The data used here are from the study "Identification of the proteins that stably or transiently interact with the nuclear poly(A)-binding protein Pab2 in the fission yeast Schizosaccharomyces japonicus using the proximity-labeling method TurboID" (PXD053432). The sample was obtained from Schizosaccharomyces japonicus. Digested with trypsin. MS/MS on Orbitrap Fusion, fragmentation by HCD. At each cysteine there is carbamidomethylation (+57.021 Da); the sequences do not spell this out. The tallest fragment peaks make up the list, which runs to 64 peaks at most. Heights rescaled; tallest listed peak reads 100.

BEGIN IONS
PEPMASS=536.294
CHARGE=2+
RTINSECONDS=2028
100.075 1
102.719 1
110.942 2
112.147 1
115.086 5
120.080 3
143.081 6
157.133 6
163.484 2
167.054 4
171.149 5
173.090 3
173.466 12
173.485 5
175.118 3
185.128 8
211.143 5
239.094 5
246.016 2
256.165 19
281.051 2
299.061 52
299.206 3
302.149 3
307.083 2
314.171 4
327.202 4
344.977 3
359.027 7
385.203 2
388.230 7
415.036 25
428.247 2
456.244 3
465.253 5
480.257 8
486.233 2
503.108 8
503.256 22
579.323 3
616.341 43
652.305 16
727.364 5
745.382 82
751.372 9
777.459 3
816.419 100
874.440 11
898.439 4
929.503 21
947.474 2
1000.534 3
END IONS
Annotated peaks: y1 = 175.118 | y3 = 388.230 | y4 = 503.256 | y5 = 616.341 | y6 = 745.382 | y7 = 816.419 | y8 = 929.503 | y8 2+ = 465.253 | y9 = 1000.534 | b2 = 143.081 | b3 = 256.165 | b4 = 327.202 | b5 = 456.244 | y4-NH3 = 486.233 | a2 = 115.086 | a4 = 299.206 | a5 = 428.247 | int(AL-CO) = 157.133 | int(AL) = 185.128 | int(LAE) = 314.171
Possible identities: {"AALAELDNVR": "almost certain"}
Formula: C45H78N14O16; Share of listed intensity explained: 62%; Cleavages seen: 8 of 9; Protein's organism: Schizosaccharomyces japonicus; Precursor neutral mass: 1070.573 Da; Stretches of unproven order: N8-V9